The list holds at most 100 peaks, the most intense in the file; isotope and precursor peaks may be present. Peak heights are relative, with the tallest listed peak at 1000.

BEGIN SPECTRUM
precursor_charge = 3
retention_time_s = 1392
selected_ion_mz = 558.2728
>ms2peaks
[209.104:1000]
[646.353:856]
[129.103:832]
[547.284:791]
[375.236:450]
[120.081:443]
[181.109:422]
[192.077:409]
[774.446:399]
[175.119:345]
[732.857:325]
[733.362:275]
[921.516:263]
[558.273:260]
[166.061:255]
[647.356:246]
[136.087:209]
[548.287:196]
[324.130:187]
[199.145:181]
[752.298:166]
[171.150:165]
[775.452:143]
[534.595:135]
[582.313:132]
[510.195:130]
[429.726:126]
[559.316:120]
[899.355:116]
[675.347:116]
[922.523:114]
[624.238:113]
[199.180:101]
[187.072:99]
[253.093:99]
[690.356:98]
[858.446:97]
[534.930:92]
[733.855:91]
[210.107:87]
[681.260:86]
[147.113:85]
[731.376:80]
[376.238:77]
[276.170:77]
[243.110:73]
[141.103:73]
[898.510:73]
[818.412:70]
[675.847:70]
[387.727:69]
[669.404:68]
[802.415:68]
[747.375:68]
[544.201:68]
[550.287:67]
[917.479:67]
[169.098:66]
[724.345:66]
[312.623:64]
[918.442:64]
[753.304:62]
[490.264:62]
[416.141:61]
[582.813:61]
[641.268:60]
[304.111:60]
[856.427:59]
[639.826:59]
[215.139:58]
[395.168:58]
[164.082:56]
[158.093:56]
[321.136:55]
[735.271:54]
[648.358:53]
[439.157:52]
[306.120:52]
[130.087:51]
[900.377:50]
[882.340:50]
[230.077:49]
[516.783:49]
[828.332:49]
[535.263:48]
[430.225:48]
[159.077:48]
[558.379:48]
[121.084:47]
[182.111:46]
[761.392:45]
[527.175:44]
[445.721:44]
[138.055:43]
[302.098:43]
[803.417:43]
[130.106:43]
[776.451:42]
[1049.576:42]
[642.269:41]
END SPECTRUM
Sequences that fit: {"AHDADNQFKVGDTVR": 0.99}
Modified residues: none | Elemental formula: C70H109N23O25 | Monoisotopic mass: 1671.7965 Da | Precursor error: +0.0 ppm | Share of listed intensity explained: 67% | Neutral mass: 1671.797 Da
Marked peaks: 175.119 [y1], 375.236 [y3], 490.264 [y4], 547.284 [y5], 646.353 [y6], 774.446 [y7], 387.727 [y7++], 921.516 [y8], 1049.576 [y9], 582.313 [y10++], 639.826 [y11++], 675.347 [y12++], 732.857 [y13++], 534.595 [y14+++], 209.104 [b2], 324.130 [b3], 395.168 [b4], 510.195 [b5], 624.238 [b6], 312.623 [b6++], 752.298 [b7], 158.093 [y1-NH3], 516.783 [y9-NH3++], 724.345 [y13-NH3++], 306.120 [b3-H2O], 304.111 [b6-NH3++], 735.271 [b7-NH3], 882.340 [b8-NH3], 181.109 [a2], 558.273 [prec+++], 159.077 [int(DA-CO)], 187.072 [int(DA)], 230.077 [int(DN)], 243.110 [int(NQ)], 253.093 [int(HD)], 276.170 [int(FK)], 302.098 [int(DAD)], 416.141 [int(DADN)], 439.157 [int(HDAD)], 120.081 [F immonium], 121.084 [F immonium 13C], 182.111 [a2 13C], 210.107 [b2 13C], 376.238 [y3 13C], 534.930 [y14+++ 13C], 535.263 [y14+++ 13C2], 548.287 [y5 13C], 582.813 [y10++ 13C], 647.356 [y6 13C], 648.358 [y6 13C2], 675.847 [y12++ 13C], 733.362 [y13++ 13C], 753.304 [b7 13C], 775.452 [y7 13C], 776.451 [y7 13C2], 922.523 [y8 13C]

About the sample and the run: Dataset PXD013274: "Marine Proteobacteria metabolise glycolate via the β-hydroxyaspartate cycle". Organism(s): Paracoccus denitrificans PD1222. The proteins were cleaved with trypsin. These spectra were measured on Q Exactive.